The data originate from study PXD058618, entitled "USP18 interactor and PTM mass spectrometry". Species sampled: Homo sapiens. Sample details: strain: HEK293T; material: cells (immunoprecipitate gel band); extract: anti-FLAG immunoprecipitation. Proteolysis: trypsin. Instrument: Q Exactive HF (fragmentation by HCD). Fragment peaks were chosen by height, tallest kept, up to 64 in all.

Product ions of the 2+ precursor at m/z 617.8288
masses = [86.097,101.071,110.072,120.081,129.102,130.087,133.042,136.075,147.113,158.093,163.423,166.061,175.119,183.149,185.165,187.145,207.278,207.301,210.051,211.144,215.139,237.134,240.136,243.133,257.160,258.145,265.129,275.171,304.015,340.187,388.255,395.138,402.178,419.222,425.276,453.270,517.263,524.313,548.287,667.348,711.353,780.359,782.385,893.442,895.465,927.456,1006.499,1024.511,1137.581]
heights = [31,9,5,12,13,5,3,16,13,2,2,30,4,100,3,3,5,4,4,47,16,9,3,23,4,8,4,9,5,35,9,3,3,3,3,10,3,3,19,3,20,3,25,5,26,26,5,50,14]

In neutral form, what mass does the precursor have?
1233.643 Da, from (m/z − 1.00728) × 2.

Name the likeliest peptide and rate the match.
1. PLELAYC(+57.02)LQK [99%]

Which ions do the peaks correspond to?
- y1, 147.11
- y2, 275.17
- y3, 388.26
- y4, 548.29
- y5, 711.35
- y6, 782.39
- y7, 895.47
- y8, 1024.51
- b2, 211.14
- b3, 340.19
- b4, 453.27
- b5, 524.31
- y1-H2O, 129.10
- y1-NH3, 130.09
- y2-H2O, 257.16
- y2-NH3, 258.15
- y8-H2O, 1006.50
- a2, 183.15
- a4, 425.28
- LE-CO internal, 215.14
- LE internal, 243.13
- AYC(+57.02) internal, 395.14
- C(+57.02)LQ internal, 402.18
- imm. L/I, 86.10
- imm. Q, 101.07
- imm. C(cam), 133.04
- imm. Y, 136.08